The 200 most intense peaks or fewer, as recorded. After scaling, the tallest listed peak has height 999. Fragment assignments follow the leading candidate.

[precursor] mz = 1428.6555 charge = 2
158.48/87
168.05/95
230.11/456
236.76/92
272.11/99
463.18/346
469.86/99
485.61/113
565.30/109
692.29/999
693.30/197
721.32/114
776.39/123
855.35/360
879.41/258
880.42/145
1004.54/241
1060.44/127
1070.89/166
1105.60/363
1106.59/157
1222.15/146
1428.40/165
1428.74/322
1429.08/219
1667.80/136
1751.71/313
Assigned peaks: 230.11: y2, 692.29: y6, 855.35: y7, 1751.71: y17, 1004.54: b9, 1105.60: b10, 1667.80: b16, 463.18: int. PSYD, 693.30: y6 isotope
Likeliest peptide: LLPPFATTYTPSYSGAGGGYYPSYDPN
Probability correct: 0.60
Runners-up: something else, probability 0.40

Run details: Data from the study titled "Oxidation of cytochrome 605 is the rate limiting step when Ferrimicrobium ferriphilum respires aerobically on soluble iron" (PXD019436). The sample originates from Ferrimicrobium acidiphilum DSM 19497. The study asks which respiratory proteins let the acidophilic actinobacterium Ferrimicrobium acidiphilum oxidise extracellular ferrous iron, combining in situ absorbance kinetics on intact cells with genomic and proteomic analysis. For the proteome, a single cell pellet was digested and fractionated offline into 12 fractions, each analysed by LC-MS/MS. Recorded for this sample: strain: DSM 19497; material: cells. Proteins were digested with trypsin. Acquisition details: instrument Orbitrap Fusion, fragmentation HCD.